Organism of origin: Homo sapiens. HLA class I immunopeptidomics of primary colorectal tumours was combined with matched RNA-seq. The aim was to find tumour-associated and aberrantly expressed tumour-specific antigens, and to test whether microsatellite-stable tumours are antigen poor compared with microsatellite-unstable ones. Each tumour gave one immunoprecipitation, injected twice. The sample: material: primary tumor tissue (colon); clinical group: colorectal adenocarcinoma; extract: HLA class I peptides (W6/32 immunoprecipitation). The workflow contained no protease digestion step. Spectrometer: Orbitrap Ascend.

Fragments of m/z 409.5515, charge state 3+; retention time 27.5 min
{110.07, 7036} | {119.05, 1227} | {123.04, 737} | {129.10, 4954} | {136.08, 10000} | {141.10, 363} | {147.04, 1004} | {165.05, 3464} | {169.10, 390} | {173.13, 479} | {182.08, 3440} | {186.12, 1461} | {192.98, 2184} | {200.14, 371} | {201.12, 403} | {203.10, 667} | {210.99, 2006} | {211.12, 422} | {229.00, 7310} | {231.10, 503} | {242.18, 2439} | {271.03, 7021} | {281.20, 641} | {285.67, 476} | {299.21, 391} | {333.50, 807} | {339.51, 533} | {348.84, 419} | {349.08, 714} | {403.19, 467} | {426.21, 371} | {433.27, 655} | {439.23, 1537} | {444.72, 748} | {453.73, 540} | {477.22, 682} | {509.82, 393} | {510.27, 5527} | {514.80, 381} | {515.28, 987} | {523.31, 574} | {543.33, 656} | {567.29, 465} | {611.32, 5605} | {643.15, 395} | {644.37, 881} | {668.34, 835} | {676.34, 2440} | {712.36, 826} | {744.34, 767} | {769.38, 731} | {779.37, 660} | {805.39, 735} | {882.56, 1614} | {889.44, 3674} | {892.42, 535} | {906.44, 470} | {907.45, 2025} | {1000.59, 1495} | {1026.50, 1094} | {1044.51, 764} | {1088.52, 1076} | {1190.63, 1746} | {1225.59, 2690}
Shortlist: {"GKISETTARTY": "99%"}
Monoisotopic mass: 1225.6303 Da; Precursor error: +2.0 ppm; Share of listed intensity explained: 29%; Bond coverage: 7 of 10; Organism: Homo sapiens; Measured neutral mass: 1225.633 Da
What each peak is:
* 136.08 = imm(Y)
* 611.32 = y5
* 510.27 = y4
* 182.08 = y1
* 439.23 = y3
* 186.12 = b2
* 515.28 = b5
* 712.36 = y6
* 281.20 = b3-H2O
* 299.21 = b3
* 169.10 = b2-NH3
* 141.10 = b3-H2O++